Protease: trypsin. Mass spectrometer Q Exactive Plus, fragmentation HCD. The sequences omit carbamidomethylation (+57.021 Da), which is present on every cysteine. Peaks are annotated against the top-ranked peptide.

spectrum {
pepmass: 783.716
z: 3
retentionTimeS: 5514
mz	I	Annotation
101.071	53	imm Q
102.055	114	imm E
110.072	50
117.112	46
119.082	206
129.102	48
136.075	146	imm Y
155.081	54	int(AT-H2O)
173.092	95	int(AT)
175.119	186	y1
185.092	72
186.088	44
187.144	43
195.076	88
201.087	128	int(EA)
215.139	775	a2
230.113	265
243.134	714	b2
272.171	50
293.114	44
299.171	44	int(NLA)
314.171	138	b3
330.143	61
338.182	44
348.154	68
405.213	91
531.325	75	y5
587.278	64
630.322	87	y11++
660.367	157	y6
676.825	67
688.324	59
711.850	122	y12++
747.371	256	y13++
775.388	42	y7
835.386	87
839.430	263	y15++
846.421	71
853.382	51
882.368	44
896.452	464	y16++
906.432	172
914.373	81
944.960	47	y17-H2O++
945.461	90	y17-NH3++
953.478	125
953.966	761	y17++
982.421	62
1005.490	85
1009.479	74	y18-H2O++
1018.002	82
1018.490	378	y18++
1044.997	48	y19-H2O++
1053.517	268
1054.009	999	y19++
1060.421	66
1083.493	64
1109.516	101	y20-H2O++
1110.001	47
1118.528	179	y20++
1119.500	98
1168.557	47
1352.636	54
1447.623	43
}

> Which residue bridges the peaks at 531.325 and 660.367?
They sit 129.042 apart, and that matches glutamate (E) (residue mass 129.043).

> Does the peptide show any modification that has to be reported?
Yes, record deamidation on N5.

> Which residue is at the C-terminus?
Arginine, i.e. R.

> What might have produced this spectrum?
- LEAEN(+0.98)NLAAYRQEADEATLAR - 0.95

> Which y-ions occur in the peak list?
y1, y5, y6, y7, y11, y12, y13, y15, y16, y17, y18, y19 and y20.